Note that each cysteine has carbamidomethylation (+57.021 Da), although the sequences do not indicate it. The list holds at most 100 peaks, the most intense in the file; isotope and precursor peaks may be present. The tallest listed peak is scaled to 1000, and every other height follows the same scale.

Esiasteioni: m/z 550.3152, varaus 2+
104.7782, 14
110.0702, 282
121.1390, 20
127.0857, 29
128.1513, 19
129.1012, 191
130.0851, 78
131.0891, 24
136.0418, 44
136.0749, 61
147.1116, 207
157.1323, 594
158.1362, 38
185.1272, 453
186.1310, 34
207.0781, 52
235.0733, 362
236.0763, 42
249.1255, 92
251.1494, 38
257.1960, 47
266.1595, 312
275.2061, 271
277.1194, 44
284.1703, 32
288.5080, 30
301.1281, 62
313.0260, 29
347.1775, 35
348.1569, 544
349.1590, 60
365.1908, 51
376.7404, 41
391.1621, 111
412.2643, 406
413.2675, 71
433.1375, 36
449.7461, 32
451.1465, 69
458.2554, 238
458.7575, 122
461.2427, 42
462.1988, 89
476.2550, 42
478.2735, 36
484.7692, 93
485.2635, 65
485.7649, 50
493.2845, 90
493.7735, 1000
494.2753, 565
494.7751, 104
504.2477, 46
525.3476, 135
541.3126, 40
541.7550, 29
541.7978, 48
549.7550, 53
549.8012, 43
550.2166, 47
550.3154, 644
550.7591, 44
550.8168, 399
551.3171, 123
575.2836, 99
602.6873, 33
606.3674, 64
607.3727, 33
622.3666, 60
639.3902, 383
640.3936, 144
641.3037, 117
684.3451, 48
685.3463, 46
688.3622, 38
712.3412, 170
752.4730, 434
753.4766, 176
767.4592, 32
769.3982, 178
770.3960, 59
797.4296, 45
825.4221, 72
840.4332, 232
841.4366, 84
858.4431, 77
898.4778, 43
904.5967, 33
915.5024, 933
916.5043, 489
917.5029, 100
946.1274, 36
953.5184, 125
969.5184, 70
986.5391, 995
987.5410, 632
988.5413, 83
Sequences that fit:
* IAM[+31.9898]INIHKK, probability 90%
Formula: C48H86N14O13S | Calculated mass: 1098.6219 Da | Matched intensity: 86% | Bonds covered: 8 of 8 | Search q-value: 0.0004 | Order not shown by the fragments: none
Explained peaks:
147.11 → y(1)
275.21 → y(2)
412.26 → y(3)
525.35 → y(4)
639.39 → y(5)
752.47 → y(6)
376.74 → y(6)^2
915.50 → y(7)
458.26 → y(7)^2
986.54 → y(8)
493.77 → y(8)^2
185.13 → b(2)
348.16 → b(3)
461.24 → b(4)
575.28 → b(5)
688.36 → b(6)
825.42 → b(7)
953.52 → b(8)
129.10 → y(1)-H2O
130.09 → y(1)-NH3
257.20 → y(2)-H2O
622.37 → y(5)-NH3
898.48 → y(7)-NH3
449.75 → y(7)-NH3^2
969.52 → y(8)-NH3
485.26 → y(8)-NH3^2
157.13 → a(2)
797.43 → a(7)
541.31 → precursor-H2O^2
541.80 → precursor-NH3^2
550.32 → precursor^2
207.08 → AM[+31.9898]-CO internal
235.07 → AM[+31.9898] internal
249.13 → M[+31.9898]I-CO internal
251.15 → IH internal
266.16 → HK internal
277.12 → M[+31.9898]I internal
365.19 → NIH internal
391.16 → M[+31.9898]IN internal
462.20 → AM[+31.9898]IN internal
478.27 → INIH internal
493.28 → NIHK internal
504.25 → M[+31.9898]INI internal
110.07 → Imm-H
158.14 → a(2)+i
186.13 → b(2)+i
236.08 → AM[+31.9898] internal+i
349.16 → b(3)+i
413.27 → y(3)+i
458.76 → y(7)^2+i
485.76 → y(8)-NH3^2+i
494.28 → y(8)^2+i
494.78 → y(8)^2+2i
550.82 → precursor^2+i
551.32 → precursor^2+2i
640.39 → y(5)+i
753.48 → y(6)+i
916.50 → y(7)+i
917.50 → y(7)+2i
987.54 → y(8)+i
988.54 → y(8)+2i

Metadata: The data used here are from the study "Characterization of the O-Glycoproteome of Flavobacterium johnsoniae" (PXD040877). Sample origin: Flavobacterium johnsoniae UW101. Experimental condition: strain: UW101; material: soluble fraction; extract: SDS-PAGE gel bands, trypsin digest. Protease used: trypsin. The instrument used was Orbitrap Fusion Lumos.